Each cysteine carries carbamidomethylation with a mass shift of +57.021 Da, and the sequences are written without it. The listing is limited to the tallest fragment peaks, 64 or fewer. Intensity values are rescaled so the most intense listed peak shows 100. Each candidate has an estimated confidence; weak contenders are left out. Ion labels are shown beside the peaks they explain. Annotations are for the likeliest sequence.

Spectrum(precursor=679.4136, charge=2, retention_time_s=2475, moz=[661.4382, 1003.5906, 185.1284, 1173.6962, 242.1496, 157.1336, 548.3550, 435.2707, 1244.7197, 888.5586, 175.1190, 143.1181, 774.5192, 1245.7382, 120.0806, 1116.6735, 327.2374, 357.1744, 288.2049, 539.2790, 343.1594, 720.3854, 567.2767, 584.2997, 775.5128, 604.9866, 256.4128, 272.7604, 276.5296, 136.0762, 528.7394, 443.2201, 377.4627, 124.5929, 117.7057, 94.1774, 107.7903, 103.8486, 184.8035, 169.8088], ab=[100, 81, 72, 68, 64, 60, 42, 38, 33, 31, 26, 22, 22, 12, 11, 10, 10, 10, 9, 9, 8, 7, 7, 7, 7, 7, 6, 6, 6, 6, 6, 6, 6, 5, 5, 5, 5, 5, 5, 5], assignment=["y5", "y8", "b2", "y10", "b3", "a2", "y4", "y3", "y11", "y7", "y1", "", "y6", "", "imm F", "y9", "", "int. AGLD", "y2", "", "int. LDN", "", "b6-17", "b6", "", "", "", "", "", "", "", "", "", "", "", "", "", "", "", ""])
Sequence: IAGLDNIILFLR 99%
Mods: none | Molecular formula: C64H108N16O16 | Theoretical neutral mass: 1356.8129 Da | Intensity explained: 82% | Cleavages seen: 11 of 11 | Precursor neutral mass: 1356.813 Da | Residues whose order the peaks leave open: none

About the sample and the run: Species of origin: Homo sapiens. Conditions of this sample: run type: fraction series; strain: MHCC97H; material: cells; health: hepatocellular carcinoma; method: Q Exactive, data-dependent LC-MS/MS; fraction: fraction 21. Precursors were fragmented using HCD.